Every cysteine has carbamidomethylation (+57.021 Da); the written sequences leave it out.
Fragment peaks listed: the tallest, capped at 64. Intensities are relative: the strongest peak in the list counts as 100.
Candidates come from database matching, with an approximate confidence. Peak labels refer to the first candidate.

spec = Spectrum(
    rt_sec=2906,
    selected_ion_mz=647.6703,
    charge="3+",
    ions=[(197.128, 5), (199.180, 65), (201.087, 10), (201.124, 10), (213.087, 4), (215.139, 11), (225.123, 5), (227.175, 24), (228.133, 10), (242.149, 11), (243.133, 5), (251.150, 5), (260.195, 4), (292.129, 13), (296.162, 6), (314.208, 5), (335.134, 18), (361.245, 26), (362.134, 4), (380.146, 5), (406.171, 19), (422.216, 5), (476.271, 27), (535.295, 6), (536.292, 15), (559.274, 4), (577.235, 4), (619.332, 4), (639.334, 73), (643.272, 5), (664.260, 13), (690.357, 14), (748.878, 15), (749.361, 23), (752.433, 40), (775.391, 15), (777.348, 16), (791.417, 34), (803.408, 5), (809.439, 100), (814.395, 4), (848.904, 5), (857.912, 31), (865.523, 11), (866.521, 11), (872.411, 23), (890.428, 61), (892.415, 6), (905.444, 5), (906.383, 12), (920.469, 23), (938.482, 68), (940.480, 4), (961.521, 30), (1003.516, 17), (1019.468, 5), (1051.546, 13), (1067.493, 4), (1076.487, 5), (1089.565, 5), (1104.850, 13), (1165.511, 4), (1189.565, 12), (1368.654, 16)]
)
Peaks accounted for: y2 +LK 260.20, y3 +T 361.25, y4 +D 476.27, y5 +Y 639.33, y7 +GI 809.44, y8 +E 938.48, y12 1368.65, y13^2+ +K 748.88, y14^2+ +M 814.40, y15^2+ +S 857.91, b2 +LL 227.18, b3 +S 314.21, b8 890.43, b9 +I 1003.52, y8-18 920.47, y15-18^2+ 848.90, y16-18^2+ 905.44, b8-18 872.41, a2 199.18, int TL-18 197.13, int LS 201.12, int TL 215.14, int IE-18 225.12, int IE 243.13, int YDT-18 362.13, int YDT 380.15
Candidates, best first:
1) LLSMKDDSIEGIYDTLK | 99%
Modifications: none | Theoretical neutral mass: 1939.9812 Da | Bond coverage: 11 of 16 | Protein: Ribonucleoside-diphosphate reductase large subunit (RRM1, P23921) | Observed mass: 1939.989 Da | Order not shown by the fragments: D6-S8, G11-I12, L16-K17

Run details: The sample analysed here came from Homo sapiens. The sample: material: cell lysate tryptic digest; method: 1D RP UHPLC-MS/MS, 60 min gradient. Fragmentation | HCD.